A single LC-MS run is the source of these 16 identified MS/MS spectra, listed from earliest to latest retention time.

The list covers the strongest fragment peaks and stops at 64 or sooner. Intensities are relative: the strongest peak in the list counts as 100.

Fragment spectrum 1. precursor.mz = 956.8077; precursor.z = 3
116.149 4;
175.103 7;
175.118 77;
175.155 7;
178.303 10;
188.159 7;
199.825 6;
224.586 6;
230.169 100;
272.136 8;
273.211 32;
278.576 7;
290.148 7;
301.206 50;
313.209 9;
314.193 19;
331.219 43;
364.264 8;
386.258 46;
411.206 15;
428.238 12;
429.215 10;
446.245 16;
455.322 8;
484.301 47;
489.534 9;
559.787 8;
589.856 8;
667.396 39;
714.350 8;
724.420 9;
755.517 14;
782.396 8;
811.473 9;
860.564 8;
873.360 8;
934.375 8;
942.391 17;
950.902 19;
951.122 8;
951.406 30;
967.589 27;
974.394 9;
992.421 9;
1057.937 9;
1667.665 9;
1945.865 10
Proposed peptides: {"[TMT6plex]-APK[TMT6plex]PDGPGGGPGGSHMGGNYGDDRR with an M+1 precursor": "90%"}
Molecular formula: C114[13C]8H189N37[15N]2O39S
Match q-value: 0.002
Order not fixed by the main ion series: P2-K3, P4-D5, G6-G8, G9-D22
What each peak is:
* 175.12 = y1
* 230.17 = whole tag
* 272.14 = y4-18(2+)
* 273.21 = a1
* 301.21 = b1
* 313.21 = y2-18
* 314.19 = y2-17
* 331.22 = y2
* 428.24 = y3-18
* 429.22 = y3-17
* 446.25 = y3
* 484.30 = b5(2+)
* 589.86 = b8(2+)
* 667.40 = internal-PK[TMT6plex]PD
* 724.42 = internal-PK[TMT6plex]PDG
* 755.52 = b3
* 942.39 = y20-17(2+)
* 950.90 = y20(2+)
* 951.41 = y20(2+) isotope
* 967.59 = b5
* 992.42 = y9-17

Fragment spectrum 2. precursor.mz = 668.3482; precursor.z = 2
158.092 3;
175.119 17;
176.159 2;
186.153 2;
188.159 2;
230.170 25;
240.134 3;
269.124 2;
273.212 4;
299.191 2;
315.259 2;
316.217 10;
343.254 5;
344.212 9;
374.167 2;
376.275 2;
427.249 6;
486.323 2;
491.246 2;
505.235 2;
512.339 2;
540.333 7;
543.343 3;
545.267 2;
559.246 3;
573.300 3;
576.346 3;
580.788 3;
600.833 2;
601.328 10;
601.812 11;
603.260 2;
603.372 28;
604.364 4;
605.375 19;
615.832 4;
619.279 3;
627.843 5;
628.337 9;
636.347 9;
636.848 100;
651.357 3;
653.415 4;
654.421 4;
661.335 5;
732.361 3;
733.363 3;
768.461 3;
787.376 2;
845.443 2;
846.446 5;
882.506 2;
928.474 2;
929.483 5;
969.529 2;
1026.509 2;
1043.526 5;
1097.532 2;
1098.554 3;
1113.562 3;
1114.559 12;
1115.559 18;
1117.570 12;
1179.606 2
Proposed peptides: {"[TMT6plex]-NM[Oxidation]LINGGSER": "90%"}
Molecular formula: C51[13C]4H95N16[15N]O19S
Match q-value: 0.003
Order not fixed by the main ion series: G6-E9
What each peak is:
* 158.09 = y1-17
* 175.12 = y1
* 230.17 = whole tag
* 316.22 = a1
* 344.21 = b1
* 374.17 = y3-17
* 427.25 = b2-64
* 491.25 = b2
* 505.24 = y5
* 540.33 = b3-64
* 619.28 = y6
* 636.35 = prec-64(2+)
* 653.42 = b4-64
* 732.36 = y7
* 845.44 = y8
* 928.47 = b7-17

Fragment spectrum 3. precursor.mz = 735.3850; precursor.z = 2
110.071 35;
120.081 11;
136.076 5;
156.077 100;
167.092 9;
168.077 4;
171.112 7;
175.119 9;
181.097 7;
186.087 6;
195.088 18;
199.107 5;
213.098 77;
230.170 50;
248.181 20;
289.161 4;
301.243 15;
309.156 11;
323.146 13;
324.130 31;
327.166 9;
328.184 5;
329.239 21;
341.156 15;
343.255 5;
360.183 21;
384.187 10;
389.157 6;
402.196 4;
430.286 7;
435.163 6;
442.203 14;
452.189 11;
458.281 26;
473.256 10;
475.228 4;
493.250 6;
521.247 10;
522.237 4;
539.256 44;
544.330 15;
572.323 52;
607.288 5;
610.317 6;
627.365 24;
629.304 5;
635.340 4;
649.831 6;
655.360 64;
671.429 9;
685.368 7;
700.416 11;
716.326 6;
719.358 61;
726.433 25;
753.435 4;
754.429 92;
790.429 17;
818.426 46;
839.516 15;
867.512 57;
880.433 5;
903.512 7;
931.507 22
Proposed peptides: {"[TMT6plex]-VENM[Oxidation]VIPTQGH": "99%"}
Molecular formula: C60[13C]4H105N16[15N]O20S
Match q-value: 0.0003
Protein match: Protein ERGIC-53 (Lman1, Q9D0F3)
Position in protein: 241-251
Order not fixed by the main ion series: none
What each peak is:
* 110.07 = immonium H
* 156.08 = y1
* 171.11 = internal-PT-28
* 181.10 = internal-PT-18
* 186.09 = internal-QG
* 195.09 = y2-18
* 199.11 = internal-PT
* 213.10 = y2
* 230.17 = whole tag
* 301.24 = a1
* 309.16 = internal-PTQ-18
* 323.15 = y3-18
* 324.13 = y3-17
* 327.17 = internal-PTQ
* 329.24 = b1
* 341.16 = y3
* 384.19 = internal-PTQG
* 430.29 = a2
* 442.20 = y4
* 458.28 = b2
* 521.25 = y5-18
* 539.26 = y5
* 544.33 = a3
* 572.32 = b3
* 655.36 = b4-64
* 719.36 = b4
* 754.43 = b5-64
* 790.43 = a5
* 818.43 = b5
* 867.51 = b6-64
* 880.43 = y8-18
* 903.51 = a6
* 931.51 = b6

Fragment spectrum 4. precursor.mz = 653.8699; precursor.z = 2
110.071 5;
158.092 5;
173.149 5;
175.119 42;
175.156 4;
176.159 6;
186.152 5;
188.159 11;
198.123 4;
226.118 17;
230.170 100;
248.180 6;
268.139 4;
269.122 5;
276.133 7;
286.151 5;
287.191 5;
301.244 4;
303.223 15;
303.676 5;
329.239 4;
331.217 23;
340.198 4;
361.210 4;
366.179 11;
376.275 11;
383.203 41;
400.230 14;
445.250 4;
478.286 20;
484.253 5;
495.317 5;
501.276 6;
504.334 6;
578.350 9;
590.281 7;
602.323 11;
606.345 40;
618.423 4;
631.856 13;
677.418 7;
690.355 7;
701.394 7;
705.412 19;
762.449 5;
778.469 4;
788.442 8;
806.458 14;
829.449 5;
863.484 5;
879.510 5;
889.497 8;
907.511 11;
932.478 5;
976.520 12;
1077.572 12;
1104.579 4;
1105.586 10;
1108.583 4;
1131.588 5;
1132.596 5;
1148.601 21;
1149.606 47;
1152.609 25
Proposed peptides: {"[TMT6plex]-TFQVTTPQR": "99%"}
Molecular formula: C55[13C]4H96N15[15N]O17
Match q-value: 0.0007
Protein match: Delta(14)-sterol reductase LBR (Lbr, Q3U9G9)
Position in protein: 207-215
Order not fixed by the main ion series: P7-Q8
What each peak is:
* 158.09 = y1-17
* 175.12 = y1
* 198.12 = internal-PQ-28
* 226.12 = internal-PQ
* 230.17 = whole tag
* 276.13 = internal-FQ
* 286.15 = y2-17
* 303.22 = a1
* 331.22 = b1
* 383.20 = y3-17
* 400.23 = y3
* 478.29 = b2
* 484.25 = y4-17
* 501.28 = y4
* 578.35 = a3
* 602.32 = y5
* 606.35 = b3
* 677.42 = a4
* 701.39 = y6
* 705.41 = b4
* 778.47 = a5
* 788.44 = b5-18
* 806.46 = b5
* 829.45 = y7
* 879.51 = a6
* 889.50 = b6-18
* 907.51 = b6
* 976.52 = y8

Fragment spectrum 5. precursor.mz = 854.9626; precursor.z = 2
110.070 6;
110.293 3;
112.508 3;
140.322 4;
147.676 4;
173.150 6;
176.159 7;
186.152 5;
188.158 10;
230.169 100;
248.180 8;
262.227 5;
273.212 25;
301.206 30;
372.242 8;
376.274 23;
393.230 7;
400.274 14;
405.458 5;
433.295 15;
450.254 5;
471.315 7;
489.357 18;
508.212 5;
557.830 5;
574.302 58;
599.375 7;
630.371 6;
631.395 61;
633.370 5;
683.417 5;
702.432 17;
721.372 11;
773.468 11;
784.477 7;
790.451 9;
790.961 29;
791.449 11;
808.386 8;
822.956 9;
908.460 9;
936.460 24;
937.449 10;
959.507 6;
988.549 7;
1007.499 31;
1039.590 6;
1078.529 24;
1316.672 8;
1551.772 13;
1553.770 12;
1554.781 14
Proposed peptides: {"[TMT6plex]-AASDFSQAAPTGK[TMT6plex]": "90%"}
Molecular formula: C69[13C]8H123N17[15N]2O24
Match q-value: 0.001
Protein match: Melanoma-associated antigen D1 (Maged1, Q9QYH6)
Position in protein: 126-138
Order not fixed by the main ion series: S3-D4, S6-Q7, P10-T11
What each peak is:
* 230.17 = whole tag
* 273.21 = a1
* 301.21 = b1
* 372.24 = b2
* 376.27 = y1
* 433.30 = y2
* 574.30 = b4
* 631.40 = y4
* 702.43 = y5
* 721.37 = b5
* 773.47 = y6
* 908.46 = a7
* 936.46 = b7
* 988.55 = y8
* 1007.50 = b8
* 1078.53 = b9

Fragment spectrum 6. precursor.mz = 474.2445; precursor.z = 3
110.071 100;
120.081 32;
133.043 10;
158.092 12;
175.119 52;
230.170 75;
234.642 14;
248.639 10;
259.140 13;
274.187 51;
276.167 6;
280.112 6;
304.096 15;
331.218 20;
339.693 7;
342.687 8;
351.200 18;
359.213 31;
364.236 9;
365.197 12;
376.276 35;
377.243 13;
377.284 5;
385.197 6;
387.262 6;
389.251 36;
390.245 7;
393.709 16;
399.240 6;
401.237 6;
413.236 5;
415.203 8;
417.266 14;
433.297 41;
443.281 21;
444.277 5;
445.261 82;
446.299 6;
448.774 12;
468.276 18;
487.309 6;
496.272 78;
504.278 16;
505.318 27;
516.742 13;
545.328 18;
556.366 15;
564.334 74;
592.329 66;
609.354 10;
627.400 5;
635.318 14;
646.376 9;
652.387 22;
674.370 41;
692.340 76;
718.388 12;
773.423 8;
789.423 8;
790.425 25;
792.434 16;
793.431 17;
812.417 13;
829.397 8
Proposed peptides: {"[TMT6plex]-TNFHGMDLTR": "99%"}
Molecular formula: C58[13C]4H98N17[15N]O18S
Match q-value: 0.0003
Order not fixed by the main ion series: none
What each peak is:
* 110.07 = immonium H
* 120.08 = immonium F
* 158.09 = y1-17
* 175.12 = y1
* 230.17 = whole tag
* 259.14 = y2-17
* 276.17 = y2
* 304.10 = internal-GMD
* 331.22 = b1
* 365.20 = b4(2+)
* 385.20 = b5-17(2+)
* 389.25 = y3
* 393.71 = b5(2+)
* 415.20 = y7(2+)
* 417.27 = a2
* 445.26 = b2
* 504.28 = y4
* 516.74 = b7(2+)
* 564.33 = a3
* 592.33 = b3
* 635.32 = y5
* 692.34 = y6
* 829.40 = y7

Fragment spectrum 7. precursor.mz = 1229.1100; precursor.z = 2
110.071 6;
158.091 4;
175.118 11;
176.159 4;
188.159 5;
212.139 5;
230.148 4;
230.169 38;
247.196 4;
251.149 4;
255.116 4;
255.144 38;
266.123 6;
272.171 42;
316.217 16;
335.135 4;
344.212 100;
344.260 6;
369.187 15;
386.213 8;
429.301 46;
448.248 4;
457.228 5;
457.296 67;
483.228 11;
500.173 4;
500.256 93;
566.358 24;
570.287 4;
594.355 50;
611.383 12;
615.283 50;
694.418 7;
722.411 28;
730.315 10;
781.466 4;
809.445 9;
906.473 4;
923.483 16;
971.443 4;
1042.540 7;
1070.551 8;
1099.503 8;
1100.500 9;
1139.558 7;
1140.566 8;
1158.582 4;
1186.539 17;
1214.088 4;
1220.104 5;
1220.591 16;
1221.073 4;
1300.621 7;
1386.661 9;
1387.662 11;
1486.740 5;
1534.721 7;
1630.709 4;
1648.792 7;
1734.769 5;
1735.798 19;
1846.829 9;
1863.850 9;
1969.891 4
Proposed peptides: {"[TMT6plex]-NLHQSNFSLSGAQIDDNNPR with an M+1 precursor": "90%", "[TMT6plex]-NLHQSN[Deamidated]FSLSGAQIDDNNPR": "5%"}
Either deamidation, or the instrument picked a heavier isotope.
Molecular formula: C100[13C]4H163N32[15N]O36
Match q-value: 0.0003
Order not fixed by the main ion series: S8-L9, G11-A12, Q13-I14
What each peak is, taking the likeliest candidate:
* 110.07 = immonium H
* 158.09 = y1-17
* 175.12 = y1
* 230.17 = whole tag
* 251.15 = internal-LH
* 255.14 = y2-17
* 266.12 = internal-HQ
* 272.17 = y2
* 316.22 = a1
* 344.21 = b1
* 369.19 = y3-17
* 386.21 = y3
* 429.30 = a2
* 457.30 = b2
* 483.23 = y4-17
* 500.26 = y4
* 566.36 = a3
* 594.36 = b3
* 615.28 = y5
* 694.42 = a4
* 722.41 = b4
* 730.32 = y6
* 809.45 = b5
* 923.48 = b6
* 971.44 = y8
* 1070.55 = b7
* 1099.50 = y10
* 1100.50 = y10 isotope
* 1140.57 = b8-17
* 1186.54 = y11
* 1386.66 = y13
* 1387.66 = y13 isotope

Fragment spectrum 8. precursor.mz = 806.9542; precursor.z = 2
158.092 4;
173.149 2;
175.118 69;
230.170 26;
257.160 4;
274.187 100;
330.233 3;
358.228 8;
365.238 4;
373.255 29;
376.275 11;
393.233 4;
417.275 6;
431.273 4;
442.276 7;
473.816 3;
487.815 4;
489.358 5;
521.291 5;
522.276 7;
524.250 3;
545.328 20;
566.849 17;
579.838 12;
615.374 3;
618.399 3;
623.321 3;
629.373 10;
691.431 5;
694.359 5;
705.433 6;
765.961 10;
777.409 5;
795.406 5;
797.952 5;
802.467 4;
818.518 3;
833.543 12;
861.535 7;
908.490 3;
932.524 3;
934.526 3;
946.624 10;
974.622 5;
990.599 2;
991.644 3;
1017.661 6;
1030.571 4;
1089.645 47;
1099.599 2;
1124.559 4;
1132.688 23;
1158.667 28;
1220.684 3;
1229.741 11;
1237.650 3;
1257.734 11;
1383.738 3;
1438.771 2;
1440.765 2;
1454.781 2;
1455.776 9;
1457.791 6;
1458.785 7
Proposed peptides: {"[TMT6plex]-YETATLSEIK[TMT6plex]": "90%"}
Molecular formula: C67[13C]8H123N13[15N]2O23
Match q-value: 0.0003
Order not fixed by the main ion series: none
What each peak is:
* 230.17 = whole tag
* 365.24 = a1
* 376.28 = y1
* 393.23 = b1
* 489.36 = y2
* 522.28 = b2
* 618.40 = y3
* 623.32 = b3
* 694.36 = b4
* 705.43 = y4
* 795.41 = b5
* 797.95 = prec-18(2+)
* 818.52 = y5
* 908.49 = b6
* 990.60 = y7
* 1124.56 = b8
* 1220.68 = y9
* 1237.65 = b9

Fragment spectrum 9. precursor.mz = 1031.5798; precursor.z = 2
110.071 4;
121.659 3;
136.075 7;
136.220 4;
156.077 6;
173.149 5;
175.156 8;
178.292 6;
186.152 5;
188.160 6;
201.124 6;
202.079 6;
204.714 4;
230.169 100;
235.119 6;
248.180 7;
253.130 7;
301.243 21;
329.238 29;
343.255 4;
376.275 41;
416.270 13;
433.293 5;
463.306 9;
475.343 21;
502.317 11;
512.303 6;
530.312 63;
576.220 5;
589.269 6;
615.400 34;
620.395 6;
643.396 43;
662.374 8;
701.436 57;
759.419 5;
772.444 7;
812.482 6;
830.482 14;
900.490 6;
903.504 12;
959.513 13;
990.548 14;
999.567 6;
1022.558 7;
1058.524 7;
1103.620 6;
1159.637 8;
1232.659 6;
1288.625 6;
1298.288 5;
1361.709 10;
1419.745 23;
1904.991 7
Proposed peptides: {"[TMT6plex]-VSNLPYSIEEPEVK[TMT6plex]": "99%"}
Molecular formula: C88[13C]8H154N18[15N]2O29
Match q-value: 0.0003
Protein match: Spliceosome associated factor 3, U4/U6 recycling protein (Sart3, Q9JLI8)
Position in protein: 708-721
Order not fixed by the main ion series: P5-Y6, P11-E12
What each peak is:
* 136.08 = immonium Y
* 201.12 = internal-SI
* 230.17 = whole tag
* 301.24 = a1
* 329.24 = b1
* 376.28 = y1
* 416.27 = b2
* 475.34 = y2
* 502.32 = a3
* 512.30 = b3-18
* 530.31 = b3
* 615.40 = a4
* 643.40 = b4
* 701.44 = y4
* 830.48 = y5
* 903.50 = b6
* 959.51 = y6
* 990.55 = b7
* 1022.56 = prec-18(2+)
* 1103.62 = b8
* 1159.64 = y8
* 1232.66 = b9
* 1361.71 = b10
* 1419.75 = y10

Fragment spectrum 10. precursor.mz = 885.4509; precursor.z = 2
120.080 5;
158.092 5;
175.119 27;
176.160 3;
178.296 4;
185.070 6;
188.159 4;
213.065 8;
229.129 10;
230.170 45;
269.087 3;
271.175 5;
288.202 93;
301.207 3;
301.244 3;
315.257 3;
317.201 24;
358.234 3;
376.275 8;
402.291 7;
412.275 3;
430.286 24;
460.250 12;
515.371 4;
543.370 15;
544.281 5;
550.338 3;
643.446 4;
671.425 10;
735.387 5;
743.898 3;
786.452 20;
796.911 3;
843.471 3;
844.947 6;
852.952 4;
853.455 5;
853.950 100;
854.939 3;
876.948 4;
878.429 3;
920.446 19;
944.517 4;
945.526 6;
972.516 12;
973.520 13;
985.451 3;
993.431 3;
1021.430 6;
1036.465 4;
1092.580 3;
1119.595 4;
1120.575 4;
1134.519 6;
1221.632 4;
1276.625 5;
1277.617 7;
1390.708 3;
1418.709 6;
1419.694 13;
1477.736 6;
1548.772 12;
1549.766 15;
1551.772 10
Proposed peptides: {"[TMT6plex]-SLLQDGEFTM[Oxidation]DLR": "99%"}
Molecular formula: C73[13C]4H125N18[15N]O26S
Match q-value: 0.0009
Protein match: Profilin-1 (Pfn1, P62962)
Position in protein: 77-89
Order not fixed by the main ion series: T9-D11
What each peak is:
* 120.08 = immonium F
* 158.09 = y1-17
* 175.12 = y1
* 230.17 = whole tag
* 271.18 = y2-17
* 288.20 = y2
* 317.20 = b1
* 402.29 = a2
* 412.28 = b2-18
* 430.29 = b2
* 515.37 = a3
* 543.37 = b3
* 671.43 = b4
* 786.45 = b5
* 843.47 = b6
* 853.46 = prec-64(2+)
* 920.45 = y8-64
* 944.52 = a7
* 972.52 = b7
* 973.52 = b7 isotope
* 1119.60 = b8

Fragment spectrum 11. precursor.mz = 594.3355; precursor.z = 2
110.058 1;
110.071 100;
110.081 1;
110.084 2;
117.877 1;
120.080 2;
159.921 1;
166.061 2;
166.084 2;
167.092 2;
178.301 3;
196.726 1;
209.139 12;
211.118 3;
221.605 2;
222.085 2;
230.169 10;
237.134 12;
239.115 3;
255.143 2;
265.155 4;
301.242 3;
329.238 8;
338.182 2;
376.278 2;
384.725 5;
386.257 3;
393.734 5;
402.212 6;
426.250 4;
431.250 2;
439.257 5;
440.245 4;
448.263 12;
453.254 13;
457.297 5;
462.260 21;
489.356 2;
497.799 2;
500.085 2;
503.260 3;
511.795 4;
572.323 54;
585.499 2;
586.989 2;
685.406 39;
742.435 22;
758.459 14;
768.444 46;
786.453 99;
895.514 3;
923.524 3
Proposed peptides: {"[TMT6plex]-VGADLTHVF": "99%"}
Molecular formula: C52[13C]4H87N12[15N]O15
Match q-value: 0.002
Protein match: ATP-dependent (S)-NAD(P)H-hydrate dehydratase (Naxd, Q9CZ42)
Position in protein: 95-103
Order not fixed by the main ion series: none
What each peak is:
* 110.07 = immonium H
* 120.08 = immonium F
* 166.08 = y1
* 209.14 = internal-HV-28
* 211.12 = internal-TH-28
* 230.17 = whole tag
* 237.13 = internal-HV
* 239.12 = internal-TH
* 265.16 = y2
* 301.24 = a1
* 329.24 = b1
* 338.18 = internal-THV
* 386.26 = b2
* 402.21 = y3
* 453.25 = b7-18(2+)
* 457.30 = b3
* 462.26 = b7(2+)
* 503.26 = y4
* 511.80 = b8(2+)
* 572.32 = b4
* 685.41 = b5
* 758.46 = a6
* 768.44 = b6-18
* 786.45 = b6

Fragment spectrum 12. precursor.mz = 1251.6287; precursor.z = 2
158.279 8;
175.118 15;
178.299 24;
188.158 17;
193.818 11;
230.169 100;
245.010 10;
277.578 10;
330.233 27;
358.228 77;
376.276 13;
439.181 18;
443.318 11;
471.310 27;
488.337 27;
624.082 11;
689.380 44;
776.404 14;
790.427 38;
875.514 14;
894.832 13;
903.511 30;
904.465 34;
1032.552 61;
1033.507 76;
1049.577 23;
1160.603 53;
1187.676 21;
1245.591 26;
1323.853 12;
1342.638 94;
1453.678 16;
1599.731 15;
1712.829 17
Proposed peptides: {"[TMT6plex]-QIW[Dioxidation]TLEQPPDEAGSAAVC[Carbamidomethyl]LR": "85%"}
Molecular formula: C105[13C]4H173N28[15N]O36S
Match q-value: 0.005
Order not fixed by the main ion series: P9-D10, A12-G13, S14-L19
What each peak is:
* 175.12 = y1
* 230.17 = whole tag
* 330.23 = a1
* 358.23 = b1
* 439.18 = internal-PPDE
* 443.32 = a2
* 471.31 = b2
* 689.38 = b3
* 776.40 = y7
* 790.43 = b4
* 875.51 = a5
* 903.51 = b5
* 904.47 = y9
* 1032.55 = b6
* 1033.51 = y10
* 1160.60 = b7
* 1245.59 = y12
* 1342.64 = y13
* 1453.68 = y14-17
* 1599.73 = y15
* 1712.83 = y16

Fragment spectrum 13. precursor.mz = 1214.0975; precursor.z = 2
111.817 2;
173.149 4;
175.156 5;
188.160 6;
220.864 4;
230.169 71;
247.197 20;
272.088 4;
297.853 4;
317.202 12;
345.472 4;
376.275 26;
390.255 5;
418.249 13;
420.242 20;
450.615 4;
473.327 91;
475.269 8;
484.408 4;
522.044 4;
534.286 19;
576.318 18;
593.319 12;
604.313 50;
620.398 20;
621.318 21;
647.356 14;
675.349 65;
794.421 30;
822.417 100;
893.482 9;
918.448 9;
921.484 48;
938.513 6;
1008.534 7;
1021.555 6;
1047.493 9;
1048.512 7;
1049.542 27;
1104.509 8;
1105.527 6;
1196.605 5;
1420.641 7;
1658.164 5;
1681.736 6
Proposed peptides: {"[TMT6plex]-W[Trp->Kynurenin]NSPAEEGLSDC[Carbamidomethyl]EVFPK[TMT6plex]": "90%"}
Molecular formula: C101[13C]8H165N23[15N]2O35S
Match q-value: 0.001
Protein match: Heat shock 70 kDa protein 4 (Hspa4, Q61316)
Position in protein: 406-422
Order not fixed by the main ion series: P4-E6, L9-D11, C12-V14
What each peak is:
* 230.17 = whole tag
* 376.28 = y1
* 420.24 = b1
* 473.33 = y2
* 534.29 = b2
* 593.32 = a3
* 620.40 = y3
* 621.32 = b3
* 918.45 = b6
* 1008.53 = y6
* 1047.49 = b7
* 1104.51 = b8

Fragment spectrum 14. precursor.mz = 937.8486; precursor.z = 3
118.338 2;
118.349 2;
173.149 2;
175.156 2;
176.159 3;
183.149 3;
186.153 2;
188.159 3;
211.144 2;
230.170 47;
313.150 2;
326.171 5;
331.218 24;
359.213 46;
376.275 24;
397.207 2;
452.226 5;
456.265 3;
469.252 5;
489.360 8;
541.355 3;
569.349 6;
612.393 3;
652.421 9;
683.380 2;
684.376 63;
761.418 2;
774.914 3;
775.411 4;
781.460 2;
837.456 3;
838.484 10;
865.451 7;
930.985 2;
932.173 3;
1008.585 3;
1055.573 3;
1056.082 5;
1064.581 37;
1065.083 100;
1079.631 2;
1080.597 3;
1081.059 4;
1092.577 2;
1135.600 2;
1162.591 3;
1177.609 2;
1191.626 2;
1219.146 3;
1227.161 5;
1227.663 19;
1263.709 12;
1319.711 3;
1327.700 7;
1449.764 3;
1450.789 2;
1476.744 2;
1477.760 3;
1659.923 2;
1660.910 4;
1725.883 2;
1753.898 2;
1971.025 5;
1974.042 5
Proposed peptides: {"[TMT6plex]-EPLDPSQRPLGEPSAGLGEYLK[TMT6plex]": "90%"}
Molecular formula: C120[13C]8H205N29[15N]2O39
Order not fixed by the main ion series: P5-R8, P9-L10, G11-E12, P13-S14
What each peak is:
* 183.15 = internal-PL-28
* 211.14 = internal-PL
* 230.17 = whole tag
* 313.15 = internal-PSQ
* 326.17 = internal-PLD
* 331.22 = a1
* 359.21 = b1
* 376.28 = y1
* 397.21 = internal-PLGE
* 456.27 = b2
* 469.25 = internal-PSQR
* 489.36 = y2
* 541.36 = a3
* 569.35 = b3
* 652.42 = y3
* 684.38 = b4
* 774.91 = b12(2+)
* 775.41 = b12(2+) isotope
* 781.46 = y4
* 838.48 = y5
* 930.99 = b16(2+)
* 932.17 = prec-17(3+)
* 1008.59 = y7
* 1055.57 = y18-18(2+)
* 1056.08 = y18-18(2+) isotope
* 1064.58 = y18(2+)
* 1079.63 = y8
* 1135.60 = b8-17
* 1227.16 = y21(2+)
* 1263.71 = y10
* 1449.76 = y12
* 1659.92 = y14
* 1974.04 = b17

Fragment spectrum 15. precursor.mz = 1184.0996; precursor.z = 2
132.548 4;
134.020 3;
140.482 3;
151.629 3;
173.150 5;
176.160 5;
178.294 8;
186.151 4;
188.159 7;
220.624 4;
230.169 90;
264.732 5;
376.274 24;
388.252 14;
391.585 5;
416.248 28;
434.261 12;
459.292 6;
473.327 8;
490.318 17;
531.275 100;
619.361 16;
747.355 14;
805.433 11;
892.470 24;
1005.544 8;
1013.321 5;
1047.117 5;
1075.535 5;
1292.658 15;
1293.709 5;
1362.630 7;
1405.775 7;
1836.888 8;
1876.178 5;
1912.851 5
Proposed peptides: {"[TMT6plex]-WN[Deamidated]TDNTLGTEISWENK[TMT6plex]": "99%"}
Molecular formula: C99[13C]8H161N23[15N]2O35
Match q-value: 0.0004
Order not fixed by the main ion series: T3-D4, N5-T6, G8-E10
What each peak is:
* 230.17 = whole tag
* 376.27 = y1
* 388.25 = a1
* 416.25 = b1
* 490.32 = y2
* 531.28 = b2
* 619.36 = y3
* 747.36 = b4
* 805.43 = y4
* 892.47 = y5
* 1005.54 = y6
* 1075.54 = b7
* 1292.66 = y9
* 1362.63 = b10
* 1405.78 = y10
* 1836.89 = y14

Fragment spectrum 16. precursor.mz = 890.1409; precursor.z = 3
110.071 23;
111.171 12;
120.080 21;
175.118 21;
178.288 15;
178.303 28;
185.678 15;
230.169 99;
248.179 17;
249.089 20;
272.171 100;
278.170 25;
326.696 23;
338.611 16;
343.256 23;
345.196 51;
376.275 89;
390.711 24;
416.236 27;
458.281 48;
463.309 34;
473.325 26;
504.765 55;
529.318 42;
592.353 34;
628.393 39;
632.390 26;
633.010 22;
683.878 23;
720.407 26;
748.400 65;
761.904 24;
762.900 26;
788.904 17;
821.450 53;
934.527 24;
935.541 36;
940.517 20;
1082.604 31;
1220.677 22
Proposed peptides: {"[TMT6plex]-DLPPLSSLEM[Oxidation]EEFLTQESK[TMT6plex] with an M+1 precursor": "85%"}
Molecular formula: C112[13C]8H193N23[15N]2O40S
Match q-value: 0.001
Protein match: Plexin-C1 (Plxnc1, Q9QZC2)
Position in protein: 1497-1515
Order not fixed by the main ion series: P3-F13
What each peak is:
* 120.08 = immonium F
* 230.17 = whole tag
* 345.20 = b1
* 376.28 = y1
* 458.28 = b2
* 463.31 = y2
* 592.35 = y3
* 720.41 = y4
* 821.45 = y5
* 934.53 = y6

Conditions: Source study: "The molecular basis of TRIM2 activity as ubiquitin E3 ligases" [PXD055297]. The study covers Homo sapiens and Mus musculus. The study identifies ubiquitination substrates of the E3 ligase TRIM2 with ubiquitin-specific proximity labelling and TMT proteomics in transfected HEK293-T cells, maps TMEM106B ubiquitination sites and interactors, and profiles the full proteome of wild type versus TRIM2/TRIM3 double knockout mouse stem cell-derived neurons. Recorded for this sample: method: TMT isobaric labelling, high pH reversed-phase fractionation, nanoLC-MS/MS DDA; fraction: fraction 11. The proteins underwent trypsin digestion. Ions fragmented via HCD.